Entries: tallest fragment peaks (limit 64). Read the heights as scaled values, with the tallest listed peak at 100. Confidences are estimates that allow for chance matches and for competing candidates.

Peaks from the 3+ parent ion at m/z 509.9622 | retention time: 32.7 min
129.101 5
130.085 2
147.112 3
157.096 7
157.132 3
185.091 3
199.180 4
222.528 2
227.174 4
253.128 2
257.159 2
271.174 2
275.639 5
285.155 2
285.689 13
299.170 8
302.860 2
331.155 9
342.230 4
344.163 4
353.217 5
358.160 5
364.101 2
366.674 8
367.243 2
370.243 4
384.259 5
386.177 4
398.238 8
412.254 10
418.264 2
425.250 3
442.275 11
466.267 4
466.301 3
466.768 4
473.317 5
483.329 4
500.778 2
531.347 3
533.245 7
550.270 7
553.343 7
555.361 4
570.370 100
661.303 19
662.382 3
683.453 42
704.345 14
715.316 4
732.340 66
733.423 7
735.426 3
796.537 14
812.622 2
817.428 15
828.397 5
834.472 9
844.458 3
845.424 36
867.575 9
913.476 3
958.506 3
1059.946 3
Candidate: DRNFQAILPLRGK (near certain)
Elemental formula: C68H114N22O18; Error: -2.2 ppm; Explained intensity: 72%; Backbone bonds with an ion: 8 of 12; Source protein: DNA gyrase subunit B (gyrB, A5FHP2); Residues: 447-459; Measured neutral mass: 1526.865 Da; Residues the ladder does not order: D1-N3, L10-G12
Peaks accounted for: 129.101 is y1-H2O, 130.085 is y1-NH3, 147.112 is y1, 199.180 is int IL-CO, 227.174 is int IL, 285.689 is y5 2+, 331.155 is b5 2+, 342.230 is y6 2+, 358.160 is b6-NH3 2+, 366.674 is b6 2+, 367.243 is int PLR, 386.177 is b3, 473.317 is y4, 533.245 is b4, 553.343 is y5-NH3, 570.370 is y5, 661.303 is b5, 683.453 is y6, 704.345 is a6, 715.316 is b6-NH3, 732.340 is b6, 796.537 is y7, 817.428 is a7, 828.397 is b7-NH3, 845.424 is b7, 867.575 is y8, 958.506 is b8
Likely co-fragmented peptide: SPTAMLGTIK/2 at m/z 509.78, with 185.091 is b2, 418.264 is y4, 531.347 is y5, 733.423 is y7, 834.472 is y8

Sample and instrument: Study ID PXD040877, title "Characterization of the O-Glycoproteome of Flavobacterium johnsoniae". Sample source (organism): Flavobacterium johnsoniae UW101. Recorded for this sample: strain: UW101; extract: SDS-PAGE gel bands, trypsin digest. Proteolytic enzyme: trypsin. Measured on Orbitrap Fusion Lumos.